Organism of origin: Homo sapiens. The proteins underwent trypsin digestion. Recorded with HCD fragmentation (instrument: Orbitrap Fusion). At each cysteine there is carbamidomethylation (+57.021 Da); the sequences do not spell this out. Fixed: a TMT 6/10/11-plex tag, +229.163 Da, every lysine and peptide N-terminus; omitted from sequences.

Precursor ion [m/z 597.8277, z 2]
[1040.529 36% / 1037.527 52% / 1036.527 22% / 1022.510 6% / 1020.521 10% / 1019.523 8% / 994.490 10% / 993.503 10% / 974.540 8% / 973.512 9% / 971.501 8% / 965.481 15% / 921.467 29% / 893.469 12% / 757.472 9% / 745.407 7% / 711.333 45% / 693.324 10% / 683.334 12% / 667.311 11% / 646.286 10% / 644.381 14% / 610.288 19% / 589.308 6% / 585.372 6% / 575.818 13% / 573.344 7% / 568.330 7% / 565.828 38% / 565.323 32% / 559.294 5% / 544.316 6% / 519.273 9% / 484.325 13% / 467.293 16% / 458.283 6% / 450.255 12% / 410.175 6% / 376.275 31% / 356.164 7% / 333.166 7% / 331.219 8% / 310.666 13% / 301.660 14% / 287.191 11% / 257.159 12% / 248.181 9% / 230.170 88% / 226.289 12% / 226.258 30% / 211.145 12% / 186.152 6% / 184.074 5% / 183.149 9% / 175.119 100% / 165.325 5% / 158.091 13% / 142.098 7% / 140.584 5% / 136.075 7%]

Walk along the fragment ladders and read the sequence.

Neutral mass 1193.641 Da (precursor m/z 597.8277, 2+).

The y series is read from the C-terminus and starts from water plus a proton (19.018):
y1 175.119: +156.101 = R
y ion 484.325: +309.206 = an unresolved gap
y ion 585.372: +101.047 = T
y ion 745.407: +160.035 = C(+57.02)
Gap between the last y ion and the whole peptide (MH+): 449.24 = perhaps G + Y, after taking off the terminal +229.16 (order unknown)

b series, N-terminal end first, starting from the mass of a proton (1.007):
b1 287.191: +286.184 = G with the terminal +229.16
b2 450.255: +163.064 = Y
b3 610.288: +160.033 = C(+57.02)
b4 711.333: +101.045 = T
b6 921.467: +210.134 = perhaps L/I + P (order unknown)
From: last b ion; to: whole peptide (MH+ - H2O); difference: 255.17 = perhaps R + V (order unknown)

Given the precursor mass, the b ion at 921.467 and the y ion at 175.119 break bonds that are 99.07 apart: V

So far the sequence reads GYCT{210.134}VR, with masses in place of the unread parts.

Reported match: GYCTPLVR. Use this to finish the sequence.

210.134 = PL (calculated 210.137)
Whole peptide: calculated 1193.643 Da, measured 1193.641.

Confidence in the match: confident, 99%
Peak identities:
136.08,immonium Y
158.09,y1-NH3
175.12,y1
230.17,cleaved tag
257.16,y2-NH3
287.19,b1
450.26,b2
467.29,y4-NH3
484.33,y4
585.37,y5
589.31,prec-NH3++
610.29,b3
683.33,a4
693.32,b4-H2O
711.33,b4
745.41,y6
893.47,a6
921.47,b6